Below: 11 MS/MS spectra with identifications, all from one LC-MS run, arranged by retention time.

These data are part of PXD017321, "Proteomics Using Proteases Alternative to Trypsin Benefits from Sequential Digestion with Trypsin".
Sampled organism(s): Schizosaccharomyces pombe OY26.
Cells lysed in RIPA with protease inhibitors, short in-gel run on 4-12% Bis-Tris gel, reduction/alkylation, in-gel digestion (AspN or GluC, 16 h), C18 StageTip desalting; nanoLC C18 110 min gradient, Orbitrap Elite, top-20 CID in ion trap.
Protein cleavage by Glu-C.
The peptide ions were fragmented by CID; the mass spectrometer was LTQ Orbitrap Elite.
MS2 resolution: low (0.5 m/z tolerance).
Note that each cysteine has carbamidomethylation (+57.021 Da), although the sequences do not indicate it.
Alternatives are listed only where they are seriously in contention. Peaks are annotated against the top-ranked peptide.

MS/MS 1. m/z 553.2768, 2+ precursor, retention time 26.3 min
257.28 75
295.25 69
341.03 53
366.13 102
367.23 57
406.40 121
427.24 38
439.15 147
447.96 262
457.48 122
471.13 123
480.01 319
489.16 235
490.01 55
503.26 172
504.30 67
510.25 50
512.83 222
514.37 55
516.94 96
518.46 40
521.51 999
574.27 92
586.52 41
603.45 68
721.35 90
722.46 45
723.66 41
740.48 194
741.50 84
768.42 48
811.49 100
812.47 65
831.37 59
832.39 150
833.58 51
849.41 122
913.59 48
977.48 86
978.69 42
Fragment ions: 257.28 = b2; 295.25 = y2; 366.13 = y3; 406.40 = b7^2; 480.01 = b8^2; 489.16 = y8^2; 503.26 = y4; 504.30 = y4 iso1; 514.37 = b4-H2O; 574.27 = y5; 586.52 = b5-NH3; 603.45 = b5; 721.35 = y6; 740.48 = b6; 741.50 = b6 iso1; 811.49 = b7; 812.47 = b7 iso1; 831.37 = y7-H2O; 832.39 = y7-NH3; 833.58 = y7-NH3 iso1; 849.41 = y7; 977.48 = y8
Leading candidate: KKQFAHAM[+15.9949]E
Estimated confidence: confident, 99%
Modifications: oxidation on M8
Explained intensity: 49%
Precursor neutral mass: 1104.539 Da

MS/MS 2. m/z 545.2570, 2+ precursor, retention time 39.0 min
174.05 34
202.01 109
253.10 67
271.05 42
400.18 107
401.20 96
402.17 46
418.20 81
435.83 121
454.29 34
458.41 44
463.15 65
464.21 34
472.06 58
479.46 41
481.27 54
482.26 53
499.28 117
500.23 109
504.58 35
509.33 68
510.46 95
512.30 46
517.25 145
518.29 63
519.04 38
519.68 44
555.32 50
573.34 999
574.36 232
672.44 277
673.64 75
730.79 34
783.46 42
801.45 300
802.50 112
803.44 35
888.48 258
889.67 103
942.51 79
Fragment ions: 174.05 = a2; 202.01 = b2; 271.05 = b3-H2O; 400.18 = b4-H2O; 418.20 = b4; 435.83 = y8-H2O^2; 499.28 = b5-H2O; 517.25 = b5; 518.29 = b5 iso1; 555.32 = y5-H2O; 573.34 = y5; 574.36 = y5 iso1; 672.44 = y6; 783.46 = y7-H2O; 801.45 = y7; 802.50 = y7 iso1; 888.48 = y8; 889.67 = y8 iso1; 942.51 = b9
Leading candidate: NSSEVPKAEE
Estimated confidence: confident, 99%
Modifications: none
Explained intensity: 74%
Precursor neutral mass: 1088.499 Da

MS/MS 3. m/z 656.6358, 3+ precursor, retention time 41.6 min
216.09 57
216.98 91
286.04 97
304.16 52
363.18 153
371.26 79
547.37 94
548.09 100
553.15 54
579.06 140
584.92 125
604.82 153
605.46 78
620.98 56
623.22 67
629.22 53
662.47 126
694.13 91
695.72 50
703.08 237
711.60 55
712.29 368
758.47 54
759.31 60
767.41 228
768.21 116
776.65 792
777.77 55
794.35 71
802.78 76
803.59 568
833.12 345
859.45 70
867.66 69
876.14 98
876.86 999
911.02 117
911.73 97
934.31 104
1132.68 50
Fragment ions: 216.98 = b2; 286.04 = b3-H2O; 304.16 = b3; 363.18 = y3; 547.37 = y9^2; 579.06 = y5; 584.92 = y15^3; 604.82 = y10^2; 662.47 = y11^2; 695.72 = b12^2; 703.08 = y12-H2O^2 or y12-NH3^2; 712.29 = y12^2; 767.41 = y13-H2O^2; 776.65 = y13^2; 794.35 = b14-H2O^2; 803.59 = b14^2; 833.12 = y14^2; 876.86 = y15^2; 911.02 = b16^2; 934.31 = y16^2; 1132.68 = b10
Leading candidate: TDSIEVDDKEEKTDSKE
Estimated confidence: confident, 99%
Modifications: none
Explained intensity: 78%
Precursor neutral mass: 1966.886 Da

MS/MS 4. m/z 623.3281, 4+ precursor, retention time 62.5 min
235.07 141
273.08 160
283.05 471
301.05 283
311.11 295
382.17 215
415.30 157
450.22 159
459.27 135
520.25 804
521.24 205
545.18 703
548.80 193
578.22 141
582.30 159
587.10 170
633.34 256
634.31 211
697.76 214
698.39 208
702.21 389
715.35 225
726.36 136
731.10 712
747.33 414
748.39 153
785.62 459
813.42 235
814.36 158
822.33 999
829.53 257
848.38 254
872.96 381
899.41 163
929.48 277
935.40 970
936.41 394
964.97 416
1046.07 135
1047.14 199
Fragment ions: 273.08 = a2; 283.05 = b2-H2O; 301.05 = b2; 382.17 = b3-H2O; 415.30 = y7^2; 545.18 = b4-H2O; 582.30 = y15^3; 697.76 = y18^3; 698.39 = y6-NH3; 702.21 = b12^2; 715.35 = y6; 731.10 = y19^3; 747.33 = b6; 748.39 = b6 iso1; 822.33 = y14^2 or b14-H2O^2; 829.53 = y7; 848.38 = b7; 872.96 = y15^2; 964.97 = y17^2; 1046.07 = y18^2
Leading candidate: HYVYALTPGREDMKNVKRLAE
Estimated confidence: fairly confident, 90%
Modifications: none
Explained intensity: 55%
Precursor neutral mass: 2489.283 Da

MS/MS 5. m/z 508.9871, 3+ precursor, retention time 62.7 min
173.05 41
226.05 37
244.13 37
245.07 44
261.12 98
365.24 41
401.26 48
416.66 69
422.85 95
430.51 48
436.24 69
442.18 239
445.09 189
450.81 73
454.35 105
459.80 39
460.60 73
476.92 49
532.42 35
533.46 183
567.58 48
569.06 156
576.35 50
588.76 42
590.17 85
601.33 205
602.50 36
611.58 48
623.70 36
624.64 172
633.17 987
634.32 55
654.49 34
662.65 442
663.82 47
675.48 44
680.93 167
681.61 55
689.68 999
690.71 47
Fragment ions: 261.12 = y2; 476.92 = b9^2; 533.46 = b10^2; 569.06 = b11^2; 611.58 = b6; 633.17 = b12^2; 654.49 = y6-H2O; 680.93 = b13-H2O^2 or b13-NH3^2; 689.68 = b13^2
Leading candidate: LGKKLAKNVLAQLE
Estimated confidence: fairly confident, 90%
Modifications: none
Explained intensity: 51%
Precursor neutral mass: 1523.939 Da

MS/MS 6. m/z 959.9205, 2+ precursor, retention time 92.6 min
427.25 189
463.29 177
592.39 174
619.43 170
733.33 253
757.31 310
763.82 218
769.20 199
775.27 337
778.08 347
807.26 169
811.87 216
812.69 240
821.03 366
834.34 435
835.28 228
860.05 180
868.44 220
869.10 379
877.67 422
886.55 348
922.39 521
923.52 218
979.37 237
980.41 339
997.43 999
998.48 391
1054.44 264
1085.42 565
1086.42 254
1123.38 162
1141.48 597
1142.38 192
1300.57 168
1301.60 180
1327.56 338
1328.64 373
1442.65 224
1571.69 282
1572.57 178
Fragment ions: 463.29 = a4; 592.39 = y5; 619.43 = b5; 733.33 = b6; 834.34 = b7; 835.28 = b7 iso1; 886.55 = b15^2; 922.39 = y8; 923.52 = y8 iso1; 979.37 = b8-H2O; 980.41 = b8-NH3; 997.43 = b8; 998.48 = b8 iso1; 1054.44 = b9; 1085.42 = y9; 1086.42 = y9 iso1; 1123.38 = b10-H2O; 1141.48 = b10; 1142.38 = b10 iso1; 1300.57 = y11; 1327.56 = b11; 1442.65 = b12; 1571.69 = b13; 1572.57 = b13 iso1
Leading candidate: VEDFKNTYGSWDESLE
Estimated confidence: confident, 99%
Modifications: none
Explained intensity: 64%
Precursor neutral mass: 1917.826 Da

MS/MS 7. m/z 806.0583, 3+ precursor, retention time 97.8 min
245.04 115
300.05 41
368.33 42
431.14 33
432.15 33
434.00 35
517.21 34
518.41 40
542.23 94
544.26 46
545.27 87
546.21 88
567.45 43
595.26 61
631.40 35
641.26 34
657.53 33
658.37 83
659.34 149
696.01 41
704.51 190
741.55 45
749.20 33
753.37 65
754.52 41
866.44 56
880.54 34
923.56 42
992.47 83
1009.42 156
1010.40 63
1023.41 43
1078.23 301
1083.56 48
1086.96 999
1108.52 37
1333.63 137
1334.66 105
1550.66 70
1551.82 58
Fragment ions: 245.04 = y2; 300.05 = b3; 434.00 = b9^2; 542.23 = b11^2; 567.45 = a6; 595.26 = b6; 658.37 = y11-H2O^2; 704.51 = b14^2; 749.20 = y6; 866.44 = b9; 923.56 = b10; 992.47 = y8-NH3; 1009.42 = y8; 1010.40 = y8 iso1; 1078.23 = b20-NH3^2; 1083.56 = b11; 1086.96 = b20^2; 1333.63 = y11; 1334.66 = y11 iso1; 1550.66 = y13; 1551.82 = y13 iso1
Leading candidate: NGKPVVSAIGCPNLPYDFNQPE
Estimated confidence: fairly confident, 90%
Modifications: only the fixed ones
Explained intensity: 75%
Precursor neutral mass: 2415.153 Da

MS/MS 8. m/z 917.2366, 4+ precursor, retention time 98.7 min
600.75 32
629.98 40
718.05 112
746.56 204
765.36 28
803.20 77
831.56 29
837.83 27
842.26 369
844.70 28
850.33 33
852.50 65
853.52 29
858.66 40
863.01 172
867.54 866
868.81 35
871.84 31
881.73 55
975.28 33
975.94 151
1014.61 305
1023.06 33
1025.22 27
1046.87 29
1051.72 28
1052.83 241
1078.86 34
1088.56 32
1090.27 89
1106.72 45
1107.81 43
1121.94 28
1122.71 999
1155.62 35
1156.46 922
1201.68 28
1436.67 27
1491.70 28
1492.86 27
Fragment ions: 718.05 = y15^2; 746.56 = y16^2; 803.20 = y17^2; 852.50 = y18^2; 867.54 = y25^3; 975.94 = y20^2 or y28-H2O^3; 1014.61 = y29^3; 1025.22 = y21^2; 1090.27 = y31^3; 1106.72 = y22^2; 1122.71 = y11; 1436.67 = b13-H2O; 1491.70 = y16; 1492.86 = y16 iso1
Leading candidate: TVTPINPTNQPYKYVFVVIGPAGSGKTTMAKAVSE
Estimated confidence: fairly confident, 90%
Modifications: none
Explained intensity: 55%
Precursor neutral mass: 3664.917 Da

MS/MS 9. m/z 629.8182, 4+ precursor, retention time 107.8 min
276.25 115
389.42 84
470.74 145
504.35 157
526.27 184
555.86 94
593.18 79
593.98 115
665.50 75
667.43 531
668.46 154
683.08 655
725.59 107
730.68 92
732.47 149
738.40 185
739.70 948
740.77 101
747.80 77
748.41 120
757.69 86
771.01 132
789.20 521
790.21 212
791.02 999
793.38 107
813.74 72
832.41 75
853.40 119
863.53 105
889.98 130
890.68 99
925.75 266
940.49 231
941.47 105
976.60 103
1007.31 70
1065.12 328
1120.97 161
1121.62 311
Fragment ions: 276.25 = y2; 389.42 = y3; 470.74 = y8^2; 504.35 = y4; 667.43 = y5; 668.46 = y5 iso1; 683.08 = b12^2; 730.68 = b13-H2O^2; 738.40 = y6; 739.70 = b13^2; 771.01 = y14^2; 789.20 = b14^2; 832.41 = b15^2; 853.40 = y7; 863.53 = b7; 889.98 = b16^2; 925.75 = b17^2 or y17-H2O^2; 940.49 = y8; 941.47 = y8 iso1; 976.60 = b8; 1007.31 = b18^2; 1120.97 = b20^2
Leading candidate: MLLYKDVISGDELVSDAYDLKE
Estimated confidence: confident, 99%
Modifications: none
Explained intensity: 61%
Precursor neutral mass: 2515.244 Da

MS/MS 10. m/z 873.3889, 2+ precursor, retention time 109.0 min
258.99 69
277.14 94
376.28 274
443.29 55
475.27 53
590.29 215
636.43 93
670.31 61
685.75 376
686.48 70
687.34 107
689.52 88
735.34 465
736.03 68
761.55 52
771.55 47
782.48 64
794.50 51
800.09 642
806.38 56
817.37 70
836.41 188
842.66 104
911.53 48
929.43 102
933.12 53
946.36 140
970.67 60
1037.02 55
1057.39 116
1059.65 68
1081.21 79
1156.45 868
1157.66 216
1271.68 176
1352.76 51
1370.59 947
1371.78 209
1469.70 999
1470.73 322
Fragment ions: 277.14 = y2; 376.28 = y3; 475.27 = y4; 590.29 = y5; 670.31 = b6-NH3; 687.34 = b6; 689.52 = y6; 782.48 = b7-H2O; 817.37 = y7; 911.53 = b8-H2O; 929.43 = b8; 946.36 = y8; 1057.39 = b9; 1059.65 = y9; 1156.45 = b10; 1271.68 = b11; 1352.76 = b12-H2O; 1370.59 = b12; 1371.78 = b12 iso1; 1469.70 = b13; 1470.73 = b13 iso1
Leading candidate: [+42.0106]-SEQGDQIEQVDVVEE
Estimated confidence: confident, 99%
Modifications: acetylation on the N-terminus
Explained intensity: 64%
Precursor neutral mass: 1744.763 Da

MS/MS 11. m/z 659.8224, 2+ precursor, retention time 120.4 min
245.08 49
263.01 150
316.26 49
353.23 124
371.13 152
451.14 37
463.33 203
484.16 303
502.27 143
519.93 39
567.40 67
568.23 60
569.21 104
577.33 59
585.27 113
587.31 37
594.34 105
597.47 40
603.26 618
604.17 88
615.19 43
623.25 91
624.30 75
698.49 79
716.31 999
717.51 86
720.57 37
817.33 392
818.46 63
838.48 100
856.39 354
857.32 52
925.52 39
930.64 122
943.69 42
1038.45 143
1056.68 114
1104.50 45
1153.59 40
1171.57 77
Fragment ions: 245.08 = y2-H2O; 263.01 = y2; 371.13 = b4-H2O; 463.33 = y4; 484.16 = b5-H2O; 502.27 = b5; 585.27 = b6-H2O; 603.26 = b6; 604.17 = b6 iso1; 716.31 = y7; 817.33 = y8; 818.46 = y8 iso1; 838.48 = b9-H2O; 856.39 = b9; 857.32 = b9 iso1; 925.52 = b10-H2O; 930.64 = y9; 1038.45 = b11-H2O; 1056.68 = b11; 1104.50 = y11; 1153.59 = b12-H2O; 1171.57 = b12
Leading candidate: [+42.0106]-ATSSLTPGVSLDE
Estimated confidence: confident, 99%
Modifications: acetylation on the N-terminus
Explained intensity: 79%
Precursor neutral mass: 1317.630 Da